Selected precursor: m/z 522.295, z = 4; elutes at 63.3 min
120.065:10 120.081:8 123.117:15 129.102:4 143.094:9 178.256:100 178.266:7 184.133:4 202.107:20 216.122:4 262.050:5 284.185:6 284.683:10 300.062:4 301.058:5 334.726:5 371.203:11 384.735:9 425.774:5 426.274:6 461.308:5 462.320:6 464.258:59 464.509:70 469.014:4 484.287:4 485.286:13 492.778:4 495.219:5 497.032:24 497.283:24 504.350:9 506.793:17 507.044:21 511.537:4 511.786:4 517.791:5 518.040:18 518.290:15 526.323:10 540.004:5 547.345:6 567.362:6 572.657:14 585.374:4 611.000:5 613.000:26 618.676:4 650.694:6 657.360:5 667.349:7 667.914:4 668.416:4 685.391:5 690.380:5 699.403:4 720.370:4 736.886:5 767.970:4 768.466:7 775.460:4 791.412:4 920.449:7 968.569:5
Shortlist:
1. VRDLLRYFYSRRIDIT (confidence 0.90)
Modifications: none
Calculated mass: 2085.1483 Da
Intensity explained: 15%
Cleavages seen: 6 of 15
Protein: Galectin-3-binding protein (LGALS3BP, Q08380)
Location: 205-220
Residues whose order the peaks leave open: V1-R2, L5-R6, Y7-D14
Peak labels:
120.065 10 y1
120.081 8 b2-NH3(2+)
123.117 15 none
129.102 4 none
143.094 9 none
178.256 100 none
178.266 7 none
184.133 4 none
202.107 20 none
216.122 4 none
262.050 5 none
284.185 6 none
284.683 10 none
300.062 4 none
301.058 5 none
334.726 5 none
371.203 11 b3
384.735 9 none
425.774 5 none
426.274 6 none
461.308 5 none
462.320 6 none
464.258 59 none
464.509 70 none
469.014 4 none
484.287 4 b4
485.286 13 none
492.778 4 none
495.219 5 none
497.032 24 none
497.283 24 none
504.350 9 none
506.793 17 none
507.044 21 none
511.537 4 none
511.786 4 none
517.791 5 precursor-H2O(4+)
518.040 18 precursor-NH3(4+)
518.290 15 precursor-NH3(4+)+i
526.323 10 none
540.004 5 none
547.345 6 none
567.362 6 none
572.657 14 y13(3+)
585.374 4 none
611.000 5 y14(3+)
613.000 26 none
618.676 4 b14(3+)
650.694 6 none
657.360 5 none
667.349 7 y10(2+)
667.914 4 none
668.416 4 none
685.391 5 none
690.380 5 none
699.403 4 none
720.370 4 none
736.886 5 y11-NH3(2+)
767.970 4 none
768.466 7 none
775.460 4 none
791.412 4 none
920.449 7 none
968.569 5 none

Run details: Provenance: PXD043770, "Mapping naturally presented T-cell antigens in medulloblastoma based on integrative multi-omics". The sample originates from Homo sapiens. Recorded for this sample: material: brain tumor tissue; clinical group: medulloblastoma; extract: HLA class II immunoprecipitation (Tü39 and L243). The peptides under study were measured in the absence of a protease digestion step. Acquisition: HCD on Orbitrap Fusion Lumos.